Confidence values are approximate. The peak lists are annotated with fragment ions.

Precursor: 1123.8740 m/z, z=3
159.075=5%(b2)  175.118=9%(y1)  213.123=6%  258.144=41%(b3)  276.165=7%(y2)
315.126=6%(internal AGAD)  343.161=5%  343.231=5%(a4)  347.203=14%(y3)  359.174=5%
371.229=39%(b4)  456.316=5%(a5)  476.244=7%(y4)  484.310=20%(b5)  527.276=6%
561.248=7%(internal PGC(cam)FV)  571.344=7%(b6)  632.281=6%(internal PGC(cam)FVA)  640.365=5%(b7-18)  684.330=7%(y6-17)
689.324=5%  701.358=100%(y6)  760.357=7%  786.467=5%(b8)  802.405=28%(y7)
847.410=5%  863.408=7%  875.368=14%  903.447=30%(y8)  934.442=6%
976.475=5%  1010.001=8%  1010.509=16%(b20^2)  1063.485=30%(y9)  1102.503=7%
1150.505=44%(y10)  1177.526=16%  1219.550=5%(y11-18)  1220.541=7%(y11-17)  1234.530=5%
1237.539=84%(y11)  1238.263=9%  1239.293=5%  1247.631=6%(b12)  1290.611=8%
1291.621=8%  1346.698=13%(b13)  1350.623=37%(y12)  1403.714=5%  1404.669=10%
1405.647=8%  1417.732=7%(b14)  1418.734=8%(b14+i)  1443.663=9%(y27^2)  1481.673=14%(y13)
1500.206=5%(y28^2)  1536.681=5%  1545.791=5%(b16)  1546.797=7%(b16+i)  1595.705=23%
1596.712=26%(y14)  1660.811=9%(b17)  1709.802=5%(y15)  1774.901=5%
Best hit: SAVLISSKPGC(cam)FVAGADIN(deam)MLSSC(cam)TTPQEATR (45%)

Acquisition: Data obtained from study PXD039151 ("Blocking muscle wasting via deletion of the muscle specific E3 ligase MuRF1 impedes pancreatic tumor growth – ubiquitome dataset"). Sampled organism(s): Mus musculus. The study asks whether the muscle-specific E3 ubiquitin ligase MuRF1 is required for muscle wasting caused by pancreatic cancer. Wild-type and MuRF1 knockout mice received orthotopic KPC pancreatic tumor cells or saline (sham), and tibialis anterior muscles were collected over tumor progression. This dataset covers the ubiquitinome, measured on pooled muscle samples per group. The sample: material: tibialis anterior muscle (pooled); extract: diGly (K-ε-GG) ubiquitin remnant peptide enrichment. Cleavage enzyme: trypsin. Run on Orbitrap Fusion Lumos, fragmented with HCD.